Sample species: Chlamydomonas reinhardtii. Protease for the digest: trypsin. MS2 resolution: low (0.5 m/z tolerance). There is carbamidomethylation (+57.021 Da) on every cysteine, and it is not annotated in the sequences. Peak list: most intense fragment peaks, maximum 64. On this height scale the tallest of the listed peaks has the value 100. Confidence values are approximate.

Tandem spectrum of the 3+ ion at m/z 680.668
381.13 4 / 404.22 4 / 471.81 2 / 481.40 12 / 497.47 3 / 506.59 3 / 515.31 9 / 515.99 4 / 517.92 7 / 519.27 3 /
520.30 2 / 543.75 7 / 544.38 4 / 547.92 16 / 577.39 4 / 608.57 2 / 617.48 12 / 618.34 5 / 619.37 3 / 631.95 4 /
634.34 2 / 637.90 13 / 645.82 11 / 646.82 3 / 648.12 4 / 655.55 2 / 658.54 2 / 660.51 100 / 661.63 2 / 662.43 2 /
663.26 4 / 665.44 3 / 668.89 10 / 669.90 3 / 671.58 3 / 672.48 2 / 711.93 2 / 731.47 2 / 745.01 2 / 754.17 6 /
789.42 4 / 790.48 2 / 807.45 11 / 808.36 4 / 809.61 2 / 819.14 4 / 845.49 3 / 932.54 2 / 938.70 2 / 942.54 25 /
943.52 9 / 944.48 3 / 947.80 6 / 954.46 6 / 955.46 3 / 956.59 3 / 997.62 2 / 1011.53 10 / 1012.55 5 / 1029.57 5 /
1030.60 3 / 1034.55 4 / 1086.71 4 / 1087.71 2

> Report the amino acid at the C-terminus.
Lysine (K)

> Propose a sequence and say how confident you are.
ERYAGTEFGPSNLVDKEK, 99%

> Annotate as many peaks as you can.
y17³⁺ (637.90), y11²⁺ (617.48), b7 (807.45), b9 or y9-H2O (1011.53), y9²⁺ (515.31), b8 (954.46), y9 (1029.57), b5 (577.39), b7 iso1 (808.36), y10 (1086.71), b8 iso1 (955.46), y4 (519.27), y7 (845.49), y9 iso1 (1030.60), b13²⁺ (711.93), y6 (731.47), y8 (932.54), y10 iso1 (1087.71)

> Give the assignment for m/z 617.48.
Identity of m/z 617.48: y11²⁺ - the last 11 residues (FGPSNLVDKEK), charge 2+.

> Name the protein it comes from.
Nitrogen regulatory protein PII (GLB1, A0ABF7PHF3), residues 122 to 139; number of other genes with the same peptide: 1.